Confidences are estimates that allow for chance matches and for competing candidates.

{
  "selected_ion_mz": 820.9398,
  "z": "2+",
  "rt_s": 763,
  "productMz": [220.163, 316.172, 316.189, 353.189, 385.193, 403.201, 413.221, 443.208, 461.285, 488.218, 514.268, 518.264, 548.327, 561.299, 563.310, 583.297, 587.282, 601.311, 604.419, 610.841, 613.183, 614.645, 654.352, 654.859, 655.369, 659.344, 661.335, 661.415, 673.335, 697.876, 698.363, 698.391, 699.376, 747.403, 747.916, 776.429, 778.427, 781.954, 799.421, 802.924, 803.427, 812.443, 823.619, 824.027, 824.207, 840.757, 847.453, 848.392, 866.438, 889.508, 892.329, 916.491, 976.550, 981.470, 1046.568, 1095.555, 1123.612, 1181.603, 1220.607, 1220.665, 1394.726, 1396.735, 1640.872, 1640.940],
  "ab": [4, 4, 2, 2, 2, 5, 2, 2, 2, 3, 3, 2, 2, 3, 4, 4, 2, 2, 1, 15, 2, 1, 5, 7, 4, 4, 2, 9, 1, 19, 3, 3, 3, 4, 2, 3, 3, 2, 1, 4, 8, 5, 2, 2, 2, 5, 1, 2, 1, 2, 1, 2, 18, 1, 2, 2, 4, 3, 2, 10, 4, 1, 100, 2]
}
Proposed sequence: FVSSPFSLDLSGTKR, probability 0.99
Precursor error: +4.9 ppm; Matched intensity: 61%; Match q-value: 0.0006; Measured neutral mass: 1639.865 Da; Order not fixed by the main ion series: D9-S11, G12-R15
Fragment assignments:
403.201 → b4-H2O+
461.285 → y4+
518.264 → b5+
610.841 → y11++
654.352 → y12++
654.859 → y12++ isotope
697.876 → y13++
747.403 → y14++
776.429 → y7+
889.508 → y8+
976.550 → y9+
1123.612 → y10+
1220.665 → y11+
1394.726 → y13+
1640.872 → precursor+

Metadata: Digested with trypsin.